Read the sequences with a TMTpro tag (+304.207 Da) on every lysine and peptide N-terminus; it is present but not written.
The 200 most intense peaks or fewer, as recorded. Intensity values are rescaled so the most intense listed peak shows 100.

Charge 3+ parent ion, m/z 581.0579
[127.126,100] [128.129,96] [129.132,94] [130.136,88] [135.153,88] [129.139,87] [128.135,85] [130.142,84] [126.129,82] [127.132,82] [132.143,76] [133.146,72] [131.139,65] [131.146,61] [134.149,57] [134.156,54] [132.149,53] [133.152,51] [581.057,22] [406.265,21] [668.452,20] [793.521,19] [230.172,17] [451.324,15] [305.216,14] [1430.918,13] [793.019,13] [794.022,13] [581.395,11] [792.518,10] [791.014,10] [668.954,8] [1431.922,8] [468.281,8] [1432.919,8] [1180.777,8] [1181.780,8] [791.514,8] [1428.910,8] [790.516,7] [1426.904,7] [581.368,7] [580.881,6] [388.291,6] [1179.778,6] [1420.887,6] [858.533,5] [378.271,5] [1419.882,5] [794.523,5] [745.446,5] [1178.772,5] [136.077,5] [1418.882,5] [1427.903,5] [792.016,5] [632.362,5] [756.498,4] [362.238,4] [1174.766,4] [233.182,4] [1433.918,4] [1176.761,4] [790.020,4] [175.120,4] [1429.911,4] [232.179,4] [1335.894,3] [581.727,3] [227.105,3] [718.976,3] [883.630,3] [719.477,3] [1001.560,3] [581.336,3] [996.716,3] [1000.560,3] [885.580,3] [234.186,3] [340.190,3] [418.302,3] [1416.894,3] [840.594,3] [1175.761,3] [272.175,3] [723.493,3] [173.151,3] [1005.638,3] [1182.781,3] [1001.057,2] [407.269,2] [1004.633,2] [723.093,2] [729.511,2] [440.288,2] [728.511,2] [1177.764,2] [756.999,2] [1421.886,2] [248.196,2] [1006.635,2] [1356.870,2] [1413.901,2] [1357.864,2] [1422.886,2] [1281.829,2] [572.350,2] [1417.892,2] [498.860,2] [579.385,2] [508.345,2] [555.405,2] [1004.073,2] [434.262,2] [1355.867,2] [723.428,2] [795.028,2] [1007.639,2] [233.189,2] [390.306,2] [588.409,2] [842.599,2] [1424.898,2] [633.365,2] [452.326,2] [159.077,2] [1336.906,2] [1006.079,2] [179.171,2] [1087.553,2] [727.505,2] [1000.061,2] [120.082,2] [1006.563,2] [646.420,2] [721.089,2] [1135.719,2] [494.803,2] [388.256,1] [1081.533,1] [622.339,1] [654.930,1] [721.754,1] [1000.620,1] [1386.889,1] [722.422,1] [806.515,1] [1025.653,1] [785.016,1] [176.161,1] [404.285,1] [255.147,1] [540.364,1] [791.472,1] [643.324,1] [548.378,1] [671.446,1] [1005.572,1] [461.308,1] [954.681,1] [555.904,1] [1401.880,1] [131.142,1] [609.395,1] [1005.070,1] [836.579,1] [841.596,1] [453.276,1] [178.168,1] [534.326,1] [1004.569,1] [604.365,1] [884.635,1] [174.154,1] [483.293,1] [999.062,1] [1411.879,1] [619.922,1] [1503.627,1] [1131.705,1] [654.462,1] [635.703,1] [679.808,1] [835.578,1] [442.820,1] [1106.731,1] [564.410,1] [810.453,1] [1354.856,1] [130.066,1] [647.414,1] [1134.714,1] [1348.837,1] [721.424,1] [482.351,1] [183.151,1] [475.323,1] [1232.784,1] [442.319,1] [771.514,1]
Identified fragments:
451.324,y1+
883.630,y2+
442.319,y2++
996.716,y3+
498.860,y3++
555.405,y4++
619.922,y5++
1335.894,y6+
668.452,y6++
406.265,b1+
632.362,b3+
745.446,b4+
858.533,b5+
378.271,a1+
475.323,a2+
604.365,a3+
581.057,p+++
340.190,int PEI
453.276,int PEIL
885.580,int PEILK
305.216,whole tag
126.129,reporter ion
127.126,reporter ion
127.132,reporter ion
128.129,reporter ion
128.135,reporter ion
129.132,reporter ion
129.139,reporter ion
130.136,reporter ion
130.142,reporter ion
131.139,reporter ion
131.142,reporter ion
131.146,reporter ion
132.143,reporter ion
132.149,reporter ion
133.146,reporter ion
133.152,reporter ion
134.149,reporter ion
134.156,reporter ion
135.153,reporter ion
407.269,b1+ 13C
442.820,y2++ 13C
452.326,y1+ 13C
555.904,y4++ 13C
581.395,p+++ 13C
581.727,p+++ 13C2
633.365,b3+ 13C
668.954,y6++ 13C
884.635,y2+ 13C
1336.906,y6+ 13C
Best candidate: TPEILKK
P(correct): 95%
Mods: only the fixed ones
Elemental formula: C62[13C]21H144N12[15N]6O20
Theoretical neutral mass: 1740.1331 Da
Error: +10.8 ppm
Cleavages seen: 6 of 6
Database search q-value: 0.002
Neutral mass: 1740.152 Da
Order taken from the database: none

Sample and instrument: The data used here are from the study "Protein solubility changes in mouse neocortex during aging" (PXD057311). The sample analysed here came from Mus musculus. Neocortex tissue fractions run on short gels, in-gel trypsin digestion, TMT 18-plex labelling, pooling, basic pH reverse phase fractionation, nano C18 LC-MS/MS (90 min gradient) in data-dependent HCD mode on an Orbitrap. Conditions of this sample: run type: fraction series; material: neocortex; fraction: basic pH fraction 20. The peptides come from proteins digested with trypsin. For these measurements the instrument was Orbitrap Exploris 480 and fragmentation was done by HCD.